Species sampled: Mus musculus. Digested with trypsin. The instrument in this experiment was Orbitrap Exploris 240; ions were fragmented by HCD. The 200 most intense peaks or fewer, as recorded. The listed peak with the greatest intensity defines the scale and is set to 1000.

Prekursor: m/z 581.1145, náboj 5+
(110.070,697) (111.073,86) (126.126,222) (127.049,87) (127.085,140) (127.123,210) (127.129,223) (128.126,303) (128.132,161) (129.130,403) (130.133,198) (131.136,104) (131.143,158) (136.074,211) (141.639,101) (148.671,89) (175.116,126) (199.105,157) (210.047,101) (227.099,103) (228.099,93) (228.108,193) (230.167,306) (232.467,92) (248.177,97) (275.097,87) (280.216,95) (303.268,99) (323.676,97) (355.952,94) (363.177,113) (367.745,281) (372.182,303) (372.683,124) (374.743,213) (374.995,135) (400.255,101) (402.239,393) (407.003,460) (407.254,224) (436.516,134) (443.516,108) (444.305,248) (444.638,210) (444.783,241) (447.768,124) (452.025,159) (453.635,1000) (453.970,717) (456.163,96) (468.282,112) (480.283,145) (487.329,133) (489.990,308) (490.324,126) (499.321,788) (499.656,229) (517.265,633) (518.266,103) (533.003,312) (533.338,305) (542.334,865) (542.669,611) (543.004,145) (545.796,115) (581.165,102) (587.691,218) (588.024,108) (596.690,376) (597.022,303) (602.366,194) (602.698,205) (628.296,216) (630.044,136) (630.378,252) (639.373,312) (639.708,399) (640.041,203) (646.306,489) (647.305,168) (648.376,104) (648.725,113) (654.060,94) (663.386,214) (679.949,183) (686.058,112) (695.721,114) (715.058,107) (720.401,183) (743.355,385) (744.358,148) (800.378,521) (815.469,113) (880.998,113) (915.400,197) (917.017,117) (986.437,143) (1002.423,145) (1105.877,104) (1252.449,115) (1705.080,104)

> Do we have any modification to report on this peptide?
Yes, this peptide carries a TMT 6/10/11-plex tag on the N-terminus, a TMT 6/10/11-plex tag on K1, a TMT 6/10/11-plex tag on K6 and deamidation on N12.

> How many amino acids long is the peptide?
It has 19 residues.

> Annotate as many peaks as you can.
mz,ion
175.116,y1 +R
402.239,y3 +LN
517.265,y4 +D
646.306,y5 +E
743.355,y6 +P
372.182,y6(2+)
800.378,y7 +G
915.400,y8 +N[Deamidated]
986.437,y9 +A
367.745,b2(2+) +[TMT6plex]-K[TMT6plex]F
444.783,b4(2+) +PG
679.949,b6(2+) +IK[TMT6plex]
453.635,b6(3+)
499.321,b7(3+) +H
542.334,b8(3+) +E
596.690,b9(3+) +Y
639.373,b10(3+) +Q
720.401,b13(3+) +AN[Deamidated]G
628.296,y5-H2O
363.177,y6-H2O(2+)
199.105,internal-PE-CO
227.099,internal-PE
110.070,H immonium
136.074,Y immonium
230.167,whole tag
126.126,reporter
127.123,reporter
127.129,reporter
128.126,reporter
128.132,reporter
129.130,reporter
130.133,reporter
131.136,reporter
131.143,reporter
111.073,H immonium isotope
372.683,y6(2+) isotope
453.970,b6(3+) isotope
499.656,b7(3+) isotope
518.266,y4 isotope
542.669,b8(3+) isotope
543.004,b8(3+) 2nd isotope
597.022,b9(3+) isotope
639.708,b10(3+) isotope
640.041,b10(3+) 2nd isotope
647.305,y5 isotope
744.358,y6 isotope

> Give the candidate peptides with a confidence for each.
[TMT6plex]-K[TMT6plex]FPGIK[TMT6plex]HEYQAN[Deamidated]GPEDLNR
Conf.: very strong

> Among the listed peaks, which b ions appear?
b2, b4, b6, b7, b8, b9, b10 and b13.

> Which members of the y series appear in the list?
y1, y3, y4, y5, y6, y7, y8 and y9.

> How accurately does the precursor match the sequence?
Computed m/z 581.1223, giving -13.5 ppm error.